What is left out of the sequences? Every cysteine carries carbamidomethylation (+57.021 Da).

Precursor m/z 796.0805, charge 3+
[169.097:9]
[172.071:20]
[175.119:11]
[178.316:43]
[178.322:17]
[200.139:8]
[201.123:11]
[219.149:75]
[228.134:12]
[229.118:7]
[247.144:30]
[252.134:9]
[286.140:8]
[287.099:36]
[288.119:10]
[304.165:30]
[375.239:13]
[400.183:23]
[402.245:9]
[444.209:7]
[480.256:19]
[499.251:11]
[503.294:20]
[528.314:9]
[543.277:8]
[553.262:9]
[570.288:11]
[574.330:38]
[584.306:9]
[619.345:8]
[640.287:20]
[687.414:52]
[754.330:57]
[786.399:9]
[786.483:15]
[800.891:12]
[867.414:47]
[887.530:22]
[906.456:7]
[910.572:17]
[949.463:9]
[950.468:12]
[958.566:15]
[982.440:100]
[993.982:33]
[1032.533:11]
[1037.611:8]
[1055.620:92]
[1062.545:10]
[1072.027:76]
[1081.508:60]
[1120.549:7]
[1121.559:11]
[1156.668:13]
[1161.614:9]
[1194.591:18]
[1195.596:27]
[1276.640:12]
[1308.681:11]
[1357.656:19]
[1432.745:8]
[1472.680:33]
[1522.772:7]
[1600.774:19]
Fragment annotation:
mz,ion
175.12,y1
402.25,y3
503.29,y4
574.33,y5
687.41,y6
786.48,y7
887.53,y8
958.57,y9
1055.62,y10
528.31,y10++
1156.67,y11
1432.75,y13
172.07,b2
287.10,b3
400.18,b4
499.25,b5
570.29,b6
1037.61,y10-H2O
553.26,b6-NH3
286.14,internal GDI
Putative IDs:
1. NGDIVALDGVEM[+15.9949]TPATVLATLNR 99%
Monoisotopic mass: 2385.2210 Da; Error: -0.5 ppm; Share of listed intensity explained: 30%; Observed mass: 2385.220 Da; Order not fixed by the main ion series: N1-G2, L7-V10, E11-M12, L21-N22
Apparently also in the isolation window: FVGVSEAVKDYLVDLNCGFTR (3+, m/z 797.07): b2 247.14, b3 304.17, y4 480.26, y5 640.29, y6 754.33, y7 867.41, y8 982.44, b10 1032.53, y9 1081.51, y10 1194.59, b11 1195.60, b12 1308.68, y11 1357.66, y12 1472.68, b14 1522.77, y13 1600.77

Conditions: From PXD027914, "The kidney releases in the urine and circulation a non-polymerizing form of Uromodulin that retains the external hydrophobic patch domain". Conditions of this sample: organism: Homo sapiens; method: Orbitrap Fusion Lumos, trypsin digest, EThcD. Protein cleavage by trypsin. Fragment ions were generated by HCD.